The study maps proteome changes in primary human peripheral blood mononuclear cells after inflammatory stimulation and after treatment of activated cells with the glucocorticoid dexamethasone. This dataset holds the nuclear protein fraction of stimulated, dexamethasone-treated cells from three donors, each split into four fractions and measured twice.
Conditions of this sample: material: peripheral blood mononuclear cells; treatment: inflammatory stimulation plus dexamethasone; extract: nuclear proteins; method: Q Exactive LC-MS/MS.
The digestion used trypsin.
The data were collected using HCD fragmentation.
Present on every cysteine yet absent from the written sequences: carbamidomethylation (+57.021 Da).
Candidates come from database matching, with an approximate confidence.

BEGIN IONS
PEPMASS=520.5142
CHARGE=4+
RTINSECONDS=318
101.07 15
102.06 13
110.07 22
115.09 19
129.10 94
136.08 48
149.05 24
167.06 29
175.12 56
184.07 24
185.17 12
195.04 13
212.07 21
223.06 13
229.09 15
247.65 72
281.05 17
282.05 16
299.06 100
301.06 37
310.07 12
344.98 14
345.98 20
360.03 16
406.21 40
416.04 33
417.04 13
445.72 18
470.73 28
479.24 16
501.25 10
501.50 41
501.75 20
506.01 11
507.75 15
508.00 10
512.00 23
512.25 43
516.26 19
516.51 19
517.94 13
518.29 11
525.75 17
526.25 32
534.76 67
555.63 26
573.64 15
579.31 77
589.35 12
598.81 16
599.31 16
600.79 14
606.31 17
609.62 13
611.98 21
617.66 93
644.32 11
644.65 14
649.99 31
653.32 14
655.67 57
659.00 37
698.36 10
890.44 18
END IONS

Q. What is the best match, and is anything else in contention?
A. NNDALRQAKQESTEYRR
Confidence in the match: very strong, 99%

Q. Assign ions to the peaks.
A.
m/z 175.12: y1+
m/z 247.65: y3++
m/z 406.21: y6++
m/z 470.73: y7++
m/z 534.76: y8++
m/z 598.81: y9++
m/z 698.36: y11++
m/z 517.94: y12+++
m/z 555.63: y13+++
m/z 579.31: y14+++
m/z 617.66: y15+++
m/z 655.67: y16+++
m/z 229.09: b2+
m/z 606.31: y4-NH3+
m/z 525.75: y8-H2O++
m/z 526.25: y8-NH3++
m/z 212.07: b2-NH3+
m/z 516.26: precursor-NH3++++
m/z 101.07: imm. Q
m/z 102.06: imm. E
m/z 136.08: imm. Y
m/z 516.51: precursor-NH3++++ isotope
m/z 599.31: y9++ isotope